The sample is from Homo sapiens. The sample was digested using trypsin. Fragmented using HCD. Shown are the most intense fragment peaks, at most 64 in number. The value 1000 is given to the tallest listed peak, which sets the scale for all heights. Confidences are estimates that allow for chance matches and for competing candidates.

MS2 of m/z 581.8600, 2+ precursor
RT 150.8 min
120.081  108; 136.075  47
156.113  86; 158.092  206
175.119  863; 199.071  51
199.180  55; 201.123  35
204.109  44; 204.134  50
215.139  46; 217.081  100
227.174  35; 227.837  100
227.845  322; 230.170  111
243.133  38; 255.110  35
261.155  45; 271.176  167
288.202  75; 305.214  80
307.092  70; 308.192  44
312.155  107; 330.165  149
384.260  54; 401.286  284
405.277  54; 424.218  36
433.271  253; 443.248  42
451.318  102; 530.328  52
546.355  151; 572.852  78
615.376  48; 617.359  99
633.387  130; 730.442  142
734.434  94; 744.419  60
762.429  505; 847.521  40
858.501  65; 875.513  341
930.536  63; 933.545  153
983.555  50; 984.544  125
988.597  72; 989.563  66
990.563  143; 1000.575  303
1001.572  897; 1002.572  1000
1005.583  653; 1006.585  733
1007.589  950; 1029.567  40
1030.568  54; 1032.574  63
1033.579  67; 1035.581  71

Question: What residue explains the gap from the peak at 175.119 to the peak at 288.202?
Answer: For a gap of 113.083, the match is leucine or isoleucine (L/I), with residue mass 113.084.

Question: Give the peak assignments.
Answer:
158.092  y1-NH3
175.119  y1
271.176  y2-NH3
288.202  y2
305.214  whole tag
312.155  int LSE-H2O
330.165  int LSE
384.260  y3-NH3
401.286  y3
405.277  a1
433.271  b1
443.248  int LSEL
530.328  y4
546.355  b2
572.852  p-H2O(2+)
615.376  b3-H2O
617.359  y5
633.387  b3
730.442  y6
734.434  a4
744.419  b4-H2O
762.429  b4
847.521  a5
875.513  b5
988.597  b6

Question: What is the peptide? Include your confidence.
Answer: (+304.21)-QLSELLR
Match confidence: 0.85
Alternatives: (+304.21)-QLSEILR 0.10
I/L variants: identical fragment masses.

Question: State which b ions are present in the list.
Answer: b1, b2, b3, b4, b5 and b6.